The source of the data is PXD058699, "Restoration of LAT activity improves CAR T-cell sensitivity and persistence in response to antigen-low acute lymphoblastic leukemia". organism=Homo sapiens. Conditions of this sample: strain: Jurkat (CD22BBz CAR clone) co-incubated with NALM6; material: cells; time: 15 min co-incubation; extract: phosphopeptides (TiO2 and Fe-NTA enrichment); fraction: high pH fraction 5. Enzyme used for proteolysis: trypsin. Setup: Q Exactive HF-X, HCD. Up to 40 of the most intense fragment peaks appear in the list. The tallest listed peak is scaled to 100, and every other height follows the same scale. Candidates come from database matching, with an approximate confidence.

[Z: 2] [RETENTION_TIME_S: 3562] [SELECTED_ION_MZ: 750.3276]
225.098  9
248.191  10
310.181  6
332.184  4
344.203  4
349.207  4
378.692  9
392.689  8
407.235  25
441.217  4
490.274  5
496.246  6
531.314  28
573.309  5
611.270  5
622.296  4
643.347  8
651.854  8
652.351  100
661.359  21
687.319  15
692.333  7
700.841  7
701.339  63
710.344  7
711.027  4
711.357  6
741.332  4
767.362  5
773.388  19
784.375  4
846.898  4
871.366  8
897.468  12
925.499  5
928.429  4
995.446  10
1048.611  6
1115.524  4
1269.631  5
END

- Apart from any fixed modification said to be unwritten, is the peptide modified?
  Modified: yes (a heavy SILAC label on R2, phosphorylation on S4, phosphorylation on T8 and a heavy SILAC label on R11).

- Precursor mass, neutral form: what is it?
  1498.641 Da, the result of (m/z minus 1.00728) times 2.

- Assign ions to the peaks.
  310.181 y2
407.235 y3
871.366 y7
349.207 b2
490.274 y4-H3PO4
773.388 y7-H3PO4
332.184 b2-NH3
531.314 b4-H3PO4
611.270 b4-H2O
995.446 b8-H3PO4
701.339 prec-H3PO4²⁺
741.332 prec-H2O²⁺

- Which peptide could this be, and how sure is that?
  {"WR[+6.0201]LS[+79.9663]PGET[+79.9663]PER[+6.0201]": "firm, 99%"}